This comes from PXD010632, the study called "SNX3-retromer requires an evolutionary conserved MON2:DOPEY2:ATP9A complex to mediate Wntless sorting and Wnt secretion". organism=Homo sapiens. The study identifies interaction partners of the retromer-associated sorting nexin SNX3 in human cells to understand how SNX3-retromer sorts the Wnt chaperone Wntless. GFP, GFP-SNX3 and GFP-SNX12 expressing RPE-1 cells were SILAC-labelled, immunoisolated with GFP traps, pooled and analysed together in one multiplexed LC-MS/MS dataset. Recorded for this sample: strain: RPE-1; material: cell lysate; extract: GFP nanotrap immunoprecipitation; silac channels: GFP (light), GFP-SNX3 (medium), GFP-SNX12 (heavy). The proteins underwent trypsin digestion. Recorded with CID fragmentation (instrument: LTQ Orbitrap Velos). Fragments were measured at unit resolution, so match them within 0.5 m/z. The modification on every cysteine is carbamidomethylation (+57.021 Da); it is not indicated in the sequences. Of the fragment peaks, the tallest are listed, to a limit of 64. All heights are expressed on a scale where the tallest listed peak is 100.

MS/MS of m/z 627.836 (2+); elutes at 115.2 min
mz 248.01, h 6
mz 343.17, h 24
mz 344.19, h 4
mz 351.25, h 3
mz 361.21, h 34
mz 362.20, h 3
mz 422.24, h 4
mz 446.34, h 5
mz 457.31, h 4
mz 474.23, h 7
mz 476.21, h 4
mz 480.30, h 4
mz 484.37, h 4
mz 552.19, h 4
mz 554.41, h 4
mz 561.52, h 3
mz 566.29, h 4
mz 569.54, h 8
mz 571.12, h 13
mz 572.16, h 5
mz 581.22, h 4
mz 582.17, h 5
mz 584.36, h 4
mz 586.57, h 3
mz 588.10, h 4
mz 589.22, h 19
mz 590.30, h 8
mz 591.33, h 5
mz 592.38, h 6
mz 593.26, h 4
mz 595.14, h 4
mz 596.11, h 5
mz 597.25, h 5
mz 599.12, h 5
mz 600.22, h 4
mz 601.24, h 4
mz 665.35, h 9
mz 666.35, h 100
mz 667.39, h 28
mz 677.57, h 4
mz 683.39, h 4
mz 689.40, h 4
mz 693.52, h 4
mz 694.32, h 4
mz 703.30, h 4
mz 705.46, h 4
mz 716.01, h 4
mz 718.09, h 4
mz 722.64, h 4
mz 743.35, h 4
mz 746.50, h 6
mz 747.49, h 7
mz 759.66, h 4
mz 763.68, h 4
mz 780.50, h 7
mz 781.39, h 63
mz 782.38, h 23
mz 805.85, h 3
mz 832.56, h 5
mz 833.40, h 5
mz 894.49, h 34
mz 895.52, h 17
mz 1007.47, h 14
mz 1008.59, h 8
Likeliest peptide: CSLLDPFAAVR[Label:13C(6)]
Conf.: 99%
Alternative assignments: n/a
Modified residues: a heavy SILAC label on R11; Elemental formula: C49[13C]6H89N15O16S; Calculated mass: 1253.6534 Da; Share of listed intensity explained: 68%; Bonds covered: 6 of 10; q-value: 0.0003; From protein: Dynein axonemal assembly factor 5 (DNAAF5, Q86Y56); Location: 173-183; Stretches of unproven order: C1-S2, P6-F7, A9-R11
Fragment assignments: 351.25 [y3] | 422.24 [y4] | 666.35 [y6] | 781.39 [y7] | 894.49 [y8] | 1007.47 [y9] | 248.01 [b2] | 361.21 [b3] | 474.23 [b4] | 589.22 [b5] | 833.40 [b7] | 343.17 [b3-18] | 571.12 [b5-18] | 362.20 [b3 iso1] | 572.16 [b5-18 iso1] | 590.30 [b5 iso1] | 667.39 [y6 iso1] | 782.38 [y7 iso1] | 895.52 [y8 iso1] | 1008.59 [y9 iso1]